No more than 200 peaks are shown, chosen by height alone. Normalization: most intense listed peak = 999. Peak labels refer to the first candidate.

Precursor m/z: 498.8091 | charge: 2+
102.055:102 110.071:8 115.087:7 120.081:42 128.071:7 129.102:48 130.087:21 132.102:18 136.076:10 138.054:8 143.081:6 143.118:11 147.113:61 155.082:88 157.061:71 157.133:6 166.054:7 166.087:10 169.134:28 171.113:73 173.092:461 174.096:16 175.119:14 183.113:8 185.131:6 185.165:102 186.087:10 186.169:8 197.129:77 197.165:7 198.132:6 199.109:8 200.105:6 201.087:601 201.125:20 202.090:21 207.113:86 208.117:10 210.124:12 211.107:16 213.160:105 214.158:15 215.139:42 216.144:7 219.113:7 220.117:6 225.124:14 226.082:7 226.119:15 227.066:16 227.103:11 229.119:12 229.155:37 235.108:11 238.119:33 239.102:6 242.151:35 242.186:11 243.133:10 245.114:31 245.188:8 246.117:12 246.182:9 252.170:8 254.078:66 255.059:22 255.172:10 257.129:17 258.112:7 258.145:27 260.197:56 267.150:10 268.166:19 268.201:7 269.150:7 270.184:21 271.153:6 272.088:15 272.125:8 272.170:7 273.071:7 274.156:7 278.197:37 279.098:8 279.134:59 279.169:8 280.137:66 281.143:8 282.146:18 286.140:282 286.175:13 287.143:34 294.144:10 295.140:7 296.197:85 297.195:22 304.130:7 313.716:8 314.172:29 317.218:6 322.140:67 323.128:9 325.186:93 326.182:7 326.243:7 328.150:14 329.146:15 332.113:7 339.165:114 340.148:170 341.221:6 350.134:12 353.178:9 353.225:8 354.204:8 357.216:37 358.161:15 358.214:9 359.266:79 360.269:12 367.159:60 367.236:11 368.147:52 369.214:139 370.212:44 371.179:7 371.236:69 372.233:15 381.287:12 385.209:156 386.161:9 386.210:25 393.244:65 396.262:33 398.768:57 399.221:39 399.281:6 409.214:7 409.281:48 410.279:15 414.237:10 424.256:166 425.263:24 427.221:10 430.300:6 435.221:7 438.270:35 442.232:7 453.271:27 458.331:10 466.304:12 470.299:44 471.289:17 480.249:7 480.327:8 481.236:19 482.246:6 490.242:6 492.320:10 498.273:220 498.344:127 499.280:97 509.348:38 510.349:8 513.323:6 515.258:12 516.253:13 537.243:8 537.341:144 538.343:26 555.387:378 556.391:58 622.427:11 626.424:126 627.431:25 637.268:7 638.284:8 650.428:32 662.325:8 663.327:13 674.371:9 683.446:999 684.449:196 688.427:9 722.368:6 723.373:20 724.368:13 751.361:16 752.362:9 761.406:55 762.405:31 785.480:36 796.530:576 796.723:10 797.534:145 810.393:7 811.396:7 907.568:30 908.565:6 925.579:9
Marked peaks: 102.055 = E immonium; 129.102 = y1-H2O+; 130.087 = y1-NH3+; 143.118 = internal IG-CO; 147.113 = y1+; 169.134 = internal PV-CO; 171.113 = internal IG; 173.092 = a2+; 174.096 = a2+ iso1; 185.165 = internal VI-CO; 186.169 = internal VI-CO iso1; 197.129 = internal PV; 198.132 = internal PV iso1; 201.087 = b2+; 202.090 = b2+ iso1; 213.160 = internal VI; 215.139 = internal EI-CO; 216.144 = internal EI-CO iso1; 225.124 = internal EI-H2O; 226.119 = internal GAP; 242.151 = internal IGA; 242.186 = y2-H2O+; 243.133 = internal EI; 260.197 = y2+; 268.166 = internal APV; 278.197 = y5++; 286.175 = a3+; 296.197 = internal PVV; 313.716 = y6++; 314.172 = b3+; 325.186 = internal GAPV; 359.266 = y3+; 360.269 = y3+ iso1; 367.236 = internal APVV; 398.768 = y8++; 409.281 = internal PVVI; 414.237 = a5+; 442.232 = b5+; 458.331 = y4+; 555.387 = y5+; 556.391 = y5+ iso1; 626.424 = y6+; 627.431 = y6+ iso1; 683.446 = y7+; 684.449 = y7+ iso1; 796.530 = y8+; 797.534 = y8+ iso1; 907.568 = y9-H2O+; 908.565 = y9-H2O+ iso1; 925.579 = y9+
Proposed sequence: AEIGAPVVIK (99%)
Modifications: none
Molecular formula: C46H81N11O13
Monoisotopic mass: 995.6015 Da
Error: +2.1 ppm
Cleavages seen: 9 of 9

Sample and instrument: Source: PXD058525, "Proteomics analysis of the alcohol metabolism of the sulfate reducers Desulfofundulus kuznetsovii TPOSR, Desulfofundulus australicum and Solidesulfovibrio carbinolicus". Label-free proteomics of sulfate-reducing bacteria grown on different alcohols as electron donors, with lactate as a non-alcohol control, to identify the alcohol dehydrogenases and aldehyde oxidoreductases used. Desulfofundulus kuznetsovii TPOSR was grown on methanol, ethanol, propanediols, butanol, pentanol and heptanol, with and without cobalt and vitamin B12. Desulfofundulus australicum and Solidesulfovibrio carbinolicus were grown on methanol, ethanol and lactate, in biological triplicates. Sample details: organism: Desulfofundulus kuznetsovii; strain: TPOSR; material: cells; genotype: wild type; treatment: electron donor: lactate (control); dose: 20 mM; time: mid-exponential phase; setting: 55 °C. Enzyme: trypsin. Instrument and fragmentation method: Orbitrap Exploris 480, HCD.